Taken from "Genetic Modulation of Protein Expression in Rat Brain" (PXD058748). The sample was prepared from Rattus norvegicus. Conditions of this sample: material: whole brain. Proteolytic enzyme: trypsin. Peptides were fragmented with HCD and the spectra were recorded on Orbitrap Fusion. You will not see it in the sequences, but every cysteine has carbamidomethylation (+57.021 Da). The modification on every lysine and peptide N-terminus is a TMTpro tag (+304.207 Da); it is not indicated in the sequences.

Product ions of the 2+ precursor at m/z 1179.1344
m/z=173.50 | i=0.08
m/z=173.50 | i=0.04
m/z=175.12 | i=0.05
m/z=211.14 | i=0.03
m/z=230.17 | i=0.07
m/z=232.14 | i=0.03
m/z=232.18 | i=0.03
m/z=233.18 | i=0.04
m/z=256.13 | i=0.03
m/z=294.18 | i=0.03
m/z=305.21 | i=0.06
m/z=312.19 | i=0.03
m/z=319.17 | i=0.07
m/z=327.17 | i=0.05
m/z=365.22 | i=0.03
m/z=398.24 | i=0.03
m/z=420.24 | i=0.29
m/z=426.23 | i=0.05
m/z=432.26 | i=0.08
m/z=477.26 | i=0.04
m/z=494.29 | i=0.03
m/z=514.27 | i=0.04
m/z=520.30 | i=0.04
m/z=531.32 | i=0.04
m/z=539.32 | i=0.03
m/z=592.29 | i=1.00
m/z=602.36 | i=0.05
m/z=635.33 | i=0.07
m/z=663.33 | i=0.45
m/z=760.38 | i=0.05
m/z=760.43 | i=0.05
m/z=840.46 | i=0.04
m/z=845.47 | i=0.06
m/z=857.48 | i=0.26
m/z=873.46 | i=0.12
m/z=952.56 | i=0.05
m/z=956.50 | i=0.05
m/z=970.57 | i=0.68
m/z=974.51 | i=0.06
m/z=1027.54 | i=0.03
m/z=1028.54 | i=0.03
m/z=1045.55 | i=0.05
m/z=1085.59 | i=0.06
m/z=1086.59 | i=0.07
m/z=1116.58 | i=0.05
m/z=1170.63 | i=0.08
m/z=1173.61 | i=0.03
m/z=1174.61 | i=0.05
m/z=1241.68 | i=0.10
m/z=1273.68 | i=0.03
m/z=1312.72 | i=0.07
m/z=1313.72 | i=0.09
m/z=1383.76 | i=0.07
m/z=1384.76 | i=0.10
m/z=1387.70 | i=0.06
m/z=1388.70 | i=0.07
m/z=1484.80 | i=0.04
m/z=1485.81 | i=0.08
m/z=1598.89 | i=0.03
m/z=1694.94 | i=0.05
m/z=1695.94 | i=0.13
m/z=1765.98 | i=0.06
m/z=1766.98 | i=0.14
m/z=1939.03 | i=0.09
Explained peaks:
- 175.12: y1
- 211.14: internal PL
- 232.14: y2
- 256.13: internal PGT
- 294.18: internal PLT-H2O
- 305.21: intact tag
- 312.19: internal PLT
- 319.17: y3
- 327.17: internal PGTA
- 420.24: b1
- 426.23: internal PGTAV
- 432.26: y4
- 477.26: b2
- 531.32: y5
- 539.32: internal PGTAVL
- 592.29: b3
- 602.36: y6
- 635.33: a4
- 663.33: b4
- 760.38: b5
- 760.43: y8
- 840.46: y9-NH3
- 845.47: a6
- 857.48: y9
- 873.46: b6
- 952.56: y10-H2O
- 956.50: b7-H2O
- 970.57: y10
- 974.51: b7
- 1027.54: b8-H2O
- 1028.54: b8-H2O isotope
- 1045.55: b8
- 1085.59: y11
- 1086.59: y11 isotope
- 1116.58: b9
- 1170.63: precursor-NH3++
- 1173.61: b10
- 1241.68: y13
- 1312.72: y14
- 1313.72: y14 isotope
- 1383.76: y15
- 1384.76: y15 isotope
- 1387.70: b12
- 1388.70: b12 isotope
- 1484.80: y16
- 1694.94: y18
- 1765.98: y19
Best hit: DGDAPLTAAGVDLPGTAVLSGR
Confidence in the match: 0.99
Mods: only the fixed ones
Calculated mass: 2356.2559 Da
Mass error: -0.7 ppm
Share of listed intensity explained: 84%
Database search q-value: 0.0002
From protein: Solute carrier family 12 member 2 (Slc12a2, E9PTX9)
Organism: Rattus norvegicus
Observed mass: 2356.254 Da